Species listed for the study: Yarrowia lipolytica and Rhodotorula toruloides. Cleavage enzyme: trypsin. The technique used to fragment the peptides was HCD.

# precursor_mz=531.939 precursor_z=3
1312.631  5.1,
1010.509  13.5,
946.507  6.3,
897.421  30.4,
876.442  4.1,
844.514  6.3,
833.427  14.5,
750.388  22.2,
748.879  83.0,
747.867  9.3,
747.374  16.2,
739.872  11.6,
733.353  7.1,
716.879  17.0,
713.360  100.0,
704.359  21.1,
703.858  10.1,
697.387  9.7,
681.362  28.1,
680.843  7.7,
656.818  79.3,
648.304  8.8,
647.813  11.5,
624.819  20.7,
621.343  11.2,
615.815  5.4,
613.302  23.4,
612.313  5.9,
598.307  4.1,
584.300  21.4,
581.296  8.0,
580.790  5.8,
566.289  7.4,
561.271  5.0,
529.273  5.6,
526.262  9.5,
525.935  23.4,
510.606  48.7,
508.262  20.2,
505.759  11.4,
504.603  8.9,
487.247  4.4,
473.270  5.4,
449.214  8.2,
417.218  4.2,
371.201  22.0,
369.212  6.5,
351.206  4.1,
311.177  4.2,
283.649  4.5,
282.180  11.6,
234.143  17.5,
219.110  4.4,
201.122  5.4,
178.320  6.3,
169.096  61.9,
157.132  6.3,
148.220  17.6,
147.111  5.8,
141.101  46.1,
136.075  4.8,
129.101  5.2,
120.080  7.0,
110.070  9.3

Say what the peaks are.
147.111 y1 +K
234.143 y2 +S
371.201 y3 +H
508.262 y4 +H
621.343 y5 +L
311.177 y5^2
750.388 y6 +E
897.421 y7 +M(ox)
449.214 y7^2
1010.509 y8 +I
505.759 y8^2
613.302 y10^2 +SQ
1312.631 y11 +S
656.818 y11^2
713.360 y12^2 +I
748.879 y13^2 +A
169.096 b2 +PA
282.180 b3 +I
369.212 b4 +S
584.300 b6 +SQ
697.387 b7 +I
612.313 b11^2
680.843 b12^2 +H
129.101 y1-H2O
733.353 y6-NH3
833.427 y7-CH4SO
417.218 y7-CH4SO^2
946.507 y8-CH4SO
561.271 y9-NH3^2
624.819 y11-CH4SO^2
647.813 y11-H2O^2
648.304 y11-NH3^2
681.362 y12-CH4SO^2
704.359 y12-H2O^2
716.879 y13-CH4SO^2
739.872 y13-H2O^2
351.206 b4-H2O
566.289 b6-H2O
141.101 a2
510.606 precursor-CH4SO^3
525.935 precursor-H2O^3
526.262 precursor-NH3^3
201.122 IS internal
110.070 immonium H

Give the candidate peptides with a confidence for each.
PAISSQIM(ox)ELHHSK (confident)